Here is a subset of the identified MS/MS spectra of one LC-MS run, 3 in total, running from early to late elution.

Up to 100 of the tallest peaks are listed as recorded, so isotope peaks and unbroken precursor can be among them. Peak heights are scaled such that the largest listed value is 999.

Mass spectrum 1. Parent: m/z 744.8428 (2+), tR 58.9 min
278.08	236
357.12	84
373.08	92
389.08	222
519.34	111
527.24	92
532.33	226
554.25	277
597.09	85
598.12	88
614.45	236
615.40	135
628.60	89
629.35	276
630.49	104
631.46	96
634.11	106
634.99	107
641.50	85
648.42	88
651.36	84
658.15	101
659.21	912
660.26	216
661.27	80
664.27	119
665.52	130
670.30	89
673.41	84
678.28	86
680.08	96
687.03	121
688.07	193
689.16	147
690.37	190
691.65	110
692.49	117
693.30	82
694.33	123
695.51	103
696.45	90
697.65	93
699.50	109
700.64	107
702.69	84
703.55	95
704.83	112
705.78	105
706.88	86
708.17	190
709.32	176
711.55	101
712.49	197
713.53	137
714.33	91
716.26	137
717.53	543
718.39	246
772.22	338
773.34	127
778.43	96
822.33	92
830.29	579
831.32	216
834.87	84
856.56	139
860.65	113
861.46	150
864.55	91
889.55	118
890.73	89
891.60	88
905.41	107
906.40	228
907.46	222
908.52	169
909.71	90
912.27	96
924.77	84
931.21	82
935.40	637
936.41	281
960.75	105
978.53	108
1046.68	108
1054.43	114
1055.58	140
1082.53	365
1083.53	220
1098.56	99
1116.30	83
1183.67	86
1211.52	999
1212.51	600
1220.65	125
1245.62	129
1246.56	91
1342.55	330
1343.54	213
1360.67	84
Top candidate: SREGNDLYFEMK - 0.99
Calculated mass: 1487.6715 Da
Precursor mass error: -0.3 ppm
Measured neutral mass: 1487.671 Da
Annotation: 278.08 is y2+ | 373.08 is b3+ | 527.24 is b5-NH3+ | 554.25 is y4+ | 659.21 is b6+ | 660.26 is b6+ isotope | 772.22 is b7+ | 773.34 is b7+ isotope | 830.29 is y6+ | 831.32 is y6+ isotope | 935.40 is b8+ | 936.41 is b8+ isotope | 1082.53 is b9+ | 1083.53 is b9+ isotope | 1211.52 is b10+ | 1212.51 is b10+ isotope | 1245.62 is y10+ | 1246.56 is y10+ isotope | 1342.55 is b11+ | 1343.54 is b11+ isotope

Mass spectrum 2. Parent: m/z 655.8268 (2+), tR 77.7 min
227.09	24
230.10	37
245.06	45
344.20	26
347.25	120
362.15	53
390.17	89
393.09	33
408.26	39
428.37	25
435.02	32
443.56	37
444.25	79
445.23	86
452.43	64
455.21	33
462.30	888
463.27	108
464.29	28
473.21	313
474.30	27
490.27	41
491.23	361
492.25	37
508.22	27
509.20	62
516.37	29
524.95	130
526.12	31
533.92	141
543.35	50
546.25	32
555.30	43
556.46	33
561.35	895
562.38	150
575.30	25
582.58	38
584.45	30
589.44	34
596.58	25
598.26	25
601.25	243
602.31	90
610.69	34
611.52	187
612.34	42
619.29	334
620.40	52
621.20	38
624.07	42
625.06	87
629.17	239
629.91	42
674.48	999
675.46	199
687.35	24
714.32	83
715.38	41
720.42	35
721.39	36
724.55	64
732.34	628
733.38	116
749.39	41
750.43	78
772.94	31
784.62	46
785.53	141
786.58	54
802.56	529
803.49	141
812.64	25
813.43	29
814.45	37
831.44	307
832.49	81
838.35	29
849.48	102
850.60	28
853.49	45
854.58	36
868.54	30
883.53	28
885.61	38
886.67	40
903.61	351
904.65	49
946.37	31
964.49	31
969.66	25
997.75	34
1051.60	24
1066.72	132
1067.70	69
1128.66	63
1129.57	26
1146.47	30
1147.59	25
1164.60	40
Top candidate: EDYTQLVDSIK - 0.99
Calculated mass: 1309.6402 Da
Precursor mass error: -0.8 ppm
Measured neutral mass: 1309.639 Da
Annotation: 227.09 is b2-H2O+ | 245.06 is b2+ | 347.25 is y3+ | 390.17 is b3-H2O+ | 408.26 is b3+ | 445.23 is y4-NH3+ | 462.30 is y4+ | 463.27 is y4+ isotope | 491.23 is b4-H2O+ | 509.20 is b4+ | 524.95 is y9-H2O++ | 533.92 is y9++ | 543.35 is y5-H2O+ | 561.35 is y5+ | 562.38 is y5+ isotope | 619.29 is b5-H2O+ | 620.40 is b5-H2O+ isotope | 674.48 is y6+ | 675.46 is y6+ isotope | 732.34 is b6-H2O+ | 750.43 is b6+ | 784.62 is y7-H2O+ | 785.53 is y7-NH3+ | 786.58 is y7-NH3+ isotope | 802.56 is y7+ | 803.49 is y7+ isotope | 831.44 is b7-H2O+ | 832.49 is b7-H2O+ isotope | 849.48 is b7+ | 850.60 is b7+ isotope | 885.61 is y8-H2O+ | 903.61 is y8+ | 904.65 is y8+ isotope | 964.49 is b8+ | 1051.60 is b9+ | 1066.72 is y9+ | 1067.70 is y9+ isotope

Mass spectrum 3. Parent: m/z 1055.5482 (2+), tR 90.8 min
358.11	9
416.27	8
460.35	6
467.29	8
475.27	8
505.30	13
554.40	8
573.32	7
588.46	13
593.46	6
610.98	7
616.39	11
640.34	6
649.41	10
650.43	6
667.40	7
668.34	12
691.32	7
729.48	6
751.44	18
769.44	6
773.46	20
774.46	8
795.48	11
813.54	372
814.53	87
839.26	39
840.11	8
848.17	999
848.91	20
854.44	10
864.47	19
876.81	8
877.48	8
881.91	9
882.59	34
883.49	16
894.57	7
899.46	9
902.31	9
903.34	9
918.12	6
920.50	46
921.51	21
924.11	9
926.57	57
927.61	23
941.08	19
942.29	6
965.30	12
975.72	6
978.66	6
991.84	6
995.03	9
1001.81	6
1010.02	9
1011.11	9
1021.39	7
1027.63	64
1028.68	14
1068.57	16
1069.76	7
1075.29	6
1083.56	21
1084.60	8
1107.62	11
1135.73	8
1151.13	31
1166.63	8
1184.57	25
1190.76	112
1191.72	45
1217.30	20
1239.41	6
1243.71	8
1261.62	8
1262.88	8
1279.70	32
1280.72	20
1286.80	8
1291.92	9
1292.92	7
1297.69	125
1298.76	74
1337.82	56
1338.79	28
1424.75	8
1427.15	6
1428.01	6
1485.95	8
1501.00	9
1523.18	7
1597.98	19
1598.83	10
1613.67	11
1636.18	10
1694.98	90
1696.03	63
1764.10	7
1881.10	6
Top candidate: TQGEPPYFYTIPQIQSIK - 0.99
Calculated mass: 2109.0783 Da
Precursor mass error: +1.7 ppm
Measured neutral mass: 2109.082 Da
Annotation: 773.46 is b7+ | 774.46 is b7+ isotope | 813.54 is y7+ | 814.53 is y7+ isotope | 839.26 is y14-H2O++ | 848.17 is y14++ | 920.50 is b8+ | 921.51 is b8+ isotope | 926.57 is y8+ | 927.61 is y8+ isotope | 1027.63 is y9+ | 1028.68 is y9+ isotope | 1083.56 is b9+ | 1084.60 is b9+ isotope | 1184.57 is b10+ | 1190.76 is y10+ | 1191.72 is y10+ isotope | 1279.70 is b11-H2O+ | 1297.69 is b11+ | 1298.76 is b11+ isotope | 1337.82 is y11+ | 1338.79 is y11+ isotope | 1694.98 is y14+ | 1696.03 is y14+ isotope

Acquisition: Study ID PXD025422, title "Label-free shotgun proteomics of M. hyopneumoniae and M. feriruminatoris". Species listed for the study: Mesomycoplasma hyopneumoniae 232 and Mycoplasma feriruminatoris. Sample details: strain: 232; material: cells; medium: Hayflick medium without glucose with 0.5% sodium pyruvate; time: 48 h growth. Proteolysis was carried out with trypsin. Spectra from LTQ Orbitrap Velos, fragmentation method CID. Fragment m/z values are accurate only to about 0.5.